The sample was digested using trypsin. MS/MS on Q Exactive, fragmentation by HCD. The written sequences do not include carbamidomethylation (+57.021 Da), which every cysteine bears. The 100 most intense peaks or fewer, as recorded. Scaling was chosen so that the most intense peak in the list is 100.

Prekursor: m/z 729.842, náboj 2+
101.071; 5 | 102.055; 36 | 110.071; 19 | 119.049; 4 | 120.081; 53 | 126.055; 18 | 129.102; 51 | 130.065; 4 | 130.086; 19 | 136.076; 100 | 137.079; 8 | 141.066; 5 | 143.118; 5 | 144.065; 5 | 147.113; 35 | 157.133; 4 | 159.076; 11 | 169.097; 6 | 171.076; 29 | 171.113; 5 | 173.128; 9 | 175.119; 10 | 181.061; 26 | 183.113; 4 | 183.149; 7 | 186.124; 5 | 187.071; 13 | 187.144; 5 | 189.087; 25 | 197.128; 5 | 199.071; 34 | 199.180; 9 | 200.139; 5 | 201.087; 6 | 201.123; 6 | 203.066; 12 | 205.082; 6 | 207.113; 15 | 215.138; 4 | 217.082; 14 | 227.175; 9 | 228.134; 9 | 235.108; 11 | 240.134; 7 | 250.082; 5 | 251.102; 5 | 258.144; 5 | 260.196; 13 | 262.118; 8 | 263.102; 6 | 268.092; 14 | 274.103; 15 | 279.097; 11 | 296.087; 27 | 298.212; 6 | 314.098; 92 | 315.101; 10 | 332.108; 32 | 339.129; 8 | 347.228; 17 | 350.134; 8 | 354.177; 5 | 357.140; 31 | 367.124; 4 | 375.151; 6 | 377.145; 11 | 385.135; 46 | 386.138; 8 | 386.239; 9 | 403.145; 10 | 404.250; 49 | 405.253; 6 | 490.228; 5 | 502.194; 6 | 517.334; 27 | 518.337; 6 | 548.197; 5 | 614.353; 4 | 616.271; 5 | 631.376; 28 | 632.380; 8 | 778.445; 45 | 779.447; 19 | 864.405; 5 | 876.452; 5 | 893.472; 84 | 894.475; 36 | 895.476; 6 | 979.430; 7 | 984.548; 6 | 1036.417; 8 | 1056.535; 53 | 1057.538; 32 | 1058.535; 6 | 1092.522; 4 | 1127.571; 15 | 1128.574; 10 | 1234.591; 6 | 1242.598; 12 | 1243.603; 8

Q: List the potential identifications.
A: ESDAYDFNLGSIK
Confidence: high, 99%

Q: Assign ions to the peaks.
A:
102.055	a1
120.081	immonium F
129.102	y1-H2O
130.086	y1-NH3
136.076	immonium Y
137.079	immonium Y isotope
143.118	internal-LG-CO
147.113	y1
159.076	internal-DA-CO
171.113	internal-LG
173.128	internal-SI-CO
183.113	internal-SI-H2O
187.071	internal-DA
189.087	a2
199.071	b2-H2O
200.139	internal-NL-CO
201.123	internal-SI
203.066	internal-SD
207.113	internal-AY-CO
217.082	b2
228.134	internal-NL
235.108	internal-AY
240.134	internal-LGS-H2O
251.102	internal-YD-CO
258.144	internal-LGS
260.196	y2
262.118	internal-FN
263.102	internal-DF
274.103	internal-SDA
279.097	internal-YD
314.098	b3-H2O
315.101	b3-H2O isotope
332.108	b3
347.228	y3
350.134	internal-DAY
375.151	a4
377.145	internal-DFN
385.135	b4-H2O
386.138	b4-H2O isotope
386.239	y4-H2O
403.145	b4
404.250	y4
405.253	y4 isotope
490.228	internal-DFNL
517.334	y5
518.337	y5 isotope
548.197	b5-H2O
614.353	y6-NH3
631.376	y6
632.380	y6 isotope
778.445	y7
779.447	y7 isotope
876.452	y8-NH3
893.472	y8
894.475	y8 isotope
895.476	y8 2nd isotope
1056.535	y9
1057.538	y9 isotope
1058.535	y9 2nd isotope
1127.571	y10
1128.574	y10 isotope
1242.598	y11
1243.603	y11 isotope

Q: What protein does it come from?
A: Uncharacterized protein (RIL182_01332, A0AAQ2Z5W6), residues 205 to 217 (shared; other genes: 1).

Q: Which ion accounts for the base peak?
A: Peak at m/z 136.076, assigned immonium Y: the immonium ion of tyrosine.

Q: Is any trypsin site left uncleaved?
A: No site was missed.